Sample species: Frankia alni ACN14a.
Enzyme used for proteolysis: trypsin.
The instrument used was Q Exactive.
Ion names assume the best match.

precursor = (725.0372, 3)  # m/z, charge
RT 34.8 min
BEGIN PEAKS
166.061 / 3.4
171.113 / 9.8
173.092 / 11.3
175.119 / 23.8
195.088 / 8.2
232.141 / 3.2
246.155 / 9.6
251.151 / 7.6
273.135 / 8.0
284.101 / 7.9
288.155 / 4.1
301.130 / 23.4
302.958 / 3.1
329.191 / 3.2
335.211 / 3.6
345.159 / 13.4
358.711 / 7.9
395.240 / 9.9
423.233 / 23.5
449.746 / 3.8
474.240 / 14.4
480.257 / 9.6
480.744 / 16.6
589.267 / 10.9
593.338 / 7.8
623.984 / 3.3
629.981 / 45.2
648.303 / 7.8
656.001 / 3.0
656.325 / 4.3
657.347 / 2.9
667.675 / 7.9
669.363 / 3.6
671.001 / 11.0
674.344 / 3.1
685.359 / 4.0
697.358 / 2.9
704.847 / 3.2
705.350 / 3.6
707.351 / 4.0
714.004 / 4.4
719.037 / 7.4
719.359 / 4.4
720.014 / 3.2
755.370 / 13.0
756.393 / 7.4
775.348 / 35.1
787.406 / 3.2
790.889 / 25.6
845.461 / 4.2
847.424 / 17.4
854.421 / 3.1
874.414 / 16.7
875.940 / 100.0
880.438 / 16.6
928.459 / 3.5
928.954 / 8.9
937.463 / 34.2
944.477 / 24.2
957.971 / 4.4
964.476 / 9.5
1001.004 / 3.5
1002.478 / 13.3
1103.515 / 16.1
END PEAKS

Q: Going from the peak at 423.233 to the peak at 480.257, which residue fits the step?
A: A residue mass of 57.021, that of glycine (G), matches the observed gap of 57.024.

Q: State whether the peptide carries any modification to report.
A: No, none to report.

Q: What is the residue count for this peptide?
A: 20 residues in total.

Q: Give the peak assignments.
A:
175.119 → y1
358.711 → y6²⁺
845.461 → y7
480.744 → y8²⁺
648.303 → y11²⁺
704.847 → y12²⁺
755.370 → y13²⁺
790.889 → y14²⁺
847.424 → y15²⁺
875.940 → y16²⁺
944.477 → y17²⁺
629.981 → y17³⁺
1001.004 → y18²⁺
667.675 → y18³⁺
173.092 → b2
423.233 → b4
480.257 → b5
593.338 → b6
395.240 → a4
719.037 → prec-H2O³⁺
719.359 → prec-NH3³⁺
171.113 → internal-GL
195.088 → internal-HG
251.151 → internal-LH
705.350 → y12²⁺ isotope

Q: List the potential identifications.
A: TALHGLATIGYDDEGVQTRR (high, 99%)